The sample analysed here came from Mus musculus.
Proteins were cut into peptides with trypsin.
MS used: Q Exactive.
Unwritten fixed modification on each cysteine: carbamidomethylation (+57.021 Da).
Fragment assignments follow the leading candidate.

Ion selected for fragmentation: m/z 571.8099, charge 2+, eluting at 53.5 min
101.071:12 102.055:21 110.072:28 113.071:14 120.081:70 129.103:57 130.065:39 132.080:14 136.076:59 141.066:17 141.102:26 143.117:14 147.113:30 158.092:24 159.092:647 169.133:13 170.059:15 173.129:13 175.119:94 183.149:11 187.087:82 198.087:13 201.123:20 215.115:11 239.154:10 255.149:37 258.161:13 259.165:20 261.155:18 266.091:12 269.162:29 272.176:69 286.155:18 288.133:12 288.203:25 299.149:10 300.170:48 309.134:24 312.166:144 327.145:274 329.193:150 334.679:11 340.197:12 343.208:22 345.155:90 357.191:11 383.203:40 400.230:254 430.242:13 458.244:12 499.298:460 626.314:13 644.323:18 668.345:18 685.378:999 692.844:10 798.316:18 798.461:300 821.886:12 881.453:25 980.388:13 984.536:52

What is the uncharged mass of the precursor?
The value is 1141.605 Da, the product of (m/z − 1.00728) and 2.

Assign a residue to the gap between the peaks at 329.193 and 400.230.
The two peaks differ by 71.037; this matches alanine (A), residue mass 71.037.

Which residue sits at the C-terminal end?
Arginine [R].

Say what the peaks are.
141.066 b2-H2O, 158.092 y1-NH3, 159.092 immonium W, 175.119 y1, 215.115 y2-NH3, 258.161 internal WV-CO, 272.176 internal WL-CO, 286.155 internal WV, 288.133 internal TW, 300.170 internal WL, 312.166 y3-NH3, 327.145 b3-H2O, 329.193 y3, 334.679 y6-NH3++, 345.155 b3, 357.191 internal WVA, 383.203 y4-NH3, 400.230 y4, 430.242 a4, 458.244 b4, 499.298 y5, 626.314 b5-H2O, 644.323 b5, 668.345 y6-NH3, 685.378 y6, 798.461 y7, 984.536 y8

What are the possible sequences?
GTWLWVAPGR
Estimated confidence: firm

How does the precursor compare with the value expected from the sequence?
By calculation the m/z is 571.8089, which means an error of +1.7 ppm.

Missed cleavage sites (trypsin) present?
Zero.

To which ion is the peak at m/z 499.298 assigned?
m/z 499.298 is assigned as y5, that is, the last 5 residues (VAPGR), charge 1+.

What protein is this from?
Proline rich basic protein 1 (Prob1, A0A087WR45), residues 53 to 62.